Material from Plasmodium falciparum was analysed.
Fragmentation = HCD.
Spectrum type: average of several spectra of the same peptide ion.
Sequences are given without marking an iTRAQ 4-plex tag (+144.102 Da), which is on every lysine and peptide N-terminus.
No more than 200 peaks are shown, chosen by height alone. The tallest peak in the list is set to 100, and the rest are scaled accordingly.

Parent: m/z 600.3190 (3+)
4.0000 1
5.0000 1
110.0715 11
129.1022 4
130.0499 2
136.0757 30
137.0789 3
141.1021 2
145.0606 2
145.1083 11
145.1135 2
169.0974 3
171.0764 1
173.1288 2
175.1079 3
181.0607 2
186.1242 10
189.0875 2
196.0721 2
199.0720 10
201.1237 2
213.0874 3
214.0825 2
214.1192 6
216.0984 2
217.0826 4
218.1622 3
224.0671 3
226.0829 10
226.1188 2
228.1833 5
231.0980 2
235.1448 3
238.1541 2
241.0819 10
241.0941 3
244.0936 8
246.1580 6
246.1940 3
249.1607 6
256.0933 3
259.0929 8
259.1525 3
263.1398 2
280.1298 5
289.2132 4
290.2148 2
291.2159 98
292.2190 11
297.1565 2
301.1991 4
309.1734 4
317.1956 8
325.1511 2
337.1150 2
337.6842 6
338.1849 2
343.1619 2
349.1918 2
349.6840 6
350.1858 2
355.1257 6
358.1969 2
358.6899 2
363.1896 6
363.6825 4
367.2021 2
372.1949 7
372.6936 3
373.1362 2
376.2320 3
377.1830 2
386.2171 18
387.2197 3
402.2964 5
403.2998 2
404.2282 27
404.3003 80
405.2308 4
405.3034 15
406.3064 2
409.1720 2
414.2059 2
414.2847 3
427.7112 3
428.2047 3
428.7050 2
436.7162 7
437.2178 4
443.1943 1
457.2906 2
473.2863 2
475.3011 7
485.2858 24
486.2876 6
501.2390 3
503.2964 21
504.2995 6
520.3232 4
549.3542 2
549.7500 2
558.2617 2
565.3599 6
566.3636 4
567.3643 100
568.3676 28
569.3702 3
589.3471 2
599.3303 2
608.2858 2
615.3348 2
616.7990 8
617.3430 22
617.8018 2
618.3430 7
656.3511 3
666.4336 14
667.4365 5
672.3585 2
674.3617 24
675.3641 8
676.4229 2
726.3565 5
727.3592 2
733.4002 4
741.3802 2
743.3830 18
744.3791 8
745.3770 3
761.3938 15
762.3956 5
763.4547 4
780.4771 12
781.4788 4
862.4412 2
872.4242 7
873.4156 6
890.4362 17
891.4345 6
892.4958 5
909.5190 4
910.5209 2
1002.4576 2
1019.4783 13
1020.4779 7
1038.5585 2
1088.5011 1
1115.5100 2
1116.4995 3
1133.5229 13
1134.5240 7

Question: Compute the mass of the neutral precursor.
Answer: The m/z less the proton mass (1.00728), all multiplied by 3, is 1797.935 Da.

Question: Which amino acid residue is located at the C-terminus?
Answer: K = lysine.

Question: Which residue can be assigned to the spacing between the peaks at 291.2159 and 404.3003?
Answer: They sit 113.0844 apart, and that matches leucine or isoleucine (L/I) (residue mass 113.0841).

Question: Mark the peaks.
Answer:
y1 +K	291.2159
y2 +L	404.3003
y3 +Y	567.3643
y4 +V	666.4336
y5 +N	780.4771
y6 +E	909.5190
y7 +E	1038.5585
b1 +T	246.1580
b2 +A	317.1956
b3 +S	404.2282
b4 +V	503.2964
b5 +N	617.3430
b6 +G	674.3617
b7 +S	761.3938
b8 +E	890.4362
b9 +E	1019.4783
b10 +N	1133.5229
y3-H2O	549.3542
y5-NH3	763.4547
y6-NH3	892.4958
b3-H2O	386.2171
b4-H2O	485.2858
b6-H2O	656.3511
b7-H2O	743.3830
b8-H2O	872.4242
b8-NH3	873.4156
b9-NH3	1002.4576
b10-H2O	1115.5100
b10-NH3	1116.4995
a1	218.1622
a3	376.2320
a4	475.3011
a5	589.3471
a7	733.4002
a8	862.4412
int GS	145.0606
int VN-CO	186.1242
int SE-CO	189.0875
int SE-H2O	199.0720
int VN	214.1192
int EN-CO	216.0984
int SE	217.0826
int EN-H2O	226.0829
int EE-CO	231.0980
int VY-CO	235.1448
int EE-H2O	241.0819
int EN	244.0936
int EE	259.0929
int VY	263.1398
int ENV-H2O	325.1511
int ENV	343.1619
int EEN-H2O	355.1257
int ASVN	372.1949
int EEN	373.1362
int NVY	377.1830
immonium Y	136.0757
whole tag	145.1083
immonium Y isotope	137.0789
y1 isotope	292.2190
b3-H2O isotope	387.2197
b3 isotope	405.2308
y2 isotope	405.3034
y2 2nd isotope	406.3064
b4-H2O isotope	486.2876
b4 isotope	504.2995
y3 isotope	568.3676
y3 2nd isotope	569.3702
b5 isotope	618.3430
y4 isotope	667.4365
b6 isotope	675.3641
b7-H2O isotope	744.3791
b7-H2O 2nd isotope	745.3770
b7 isotope	762.3956
y5 isotope	781.4788
b8 isotope	891.4345
y6 isotope	910.5209
b9 isotope	1020.4779
b10 isotope	1134.5240

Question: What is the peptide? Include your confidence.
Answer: TASVNGSEENVYLK
Confidence: secure, 99%

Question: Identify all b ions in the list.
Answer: b1, b2, b3, b4, b5, b6, b7, b8, b9 and b10.

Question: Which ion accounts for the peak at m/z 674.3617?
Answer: m/z 674.3617 is labelled b6, which refers to the first 6 residues (TASVNG), charge 1+.